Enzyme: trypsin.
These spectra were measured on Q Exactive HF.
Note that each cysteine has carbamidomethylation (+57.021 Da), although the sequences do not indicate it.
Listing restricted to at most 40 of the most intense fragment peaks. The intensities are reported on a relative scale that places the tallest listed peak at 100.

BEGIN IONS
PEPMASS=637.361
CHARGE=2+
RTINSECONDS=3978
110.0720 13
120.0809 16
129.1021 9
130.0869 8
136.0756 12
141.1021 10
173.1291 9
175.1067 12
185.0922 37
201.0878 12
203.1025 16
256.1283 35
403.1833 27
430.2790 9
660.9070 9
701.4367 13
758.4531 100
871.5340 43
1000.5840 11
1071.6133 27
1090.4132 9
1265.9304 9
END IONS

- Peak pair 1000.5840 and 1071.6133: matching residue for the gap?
  The observed gap, 71.0293, agrees with the residue mass of alanine (A), 71.0371.

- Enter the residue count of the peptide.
  13 amino acid residues.

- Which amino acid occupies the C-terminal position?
  Leucine or isoleucine [L/I].

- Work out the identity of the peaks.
  a2 = 175.1067, b2-H2O = 185.0922, internal AE = 201.0878, b2 = 203.1025, b3-H2O = 256.1283, b4 = 403.1833, y4 = 430.2790, y7 = 701.4367, y8 = 758.4531, y9 = 871.5340, y10 = 1000.5840, y11 = 1071.6133

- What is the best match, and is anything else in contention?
  #1 TTAEIGSAIAARL (prob. 0.99)

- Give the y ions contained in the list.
  y4, y7, y8, y9, y10 and y11.

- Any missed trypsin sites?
  Yes, 1; the enzyme did not cut after R12.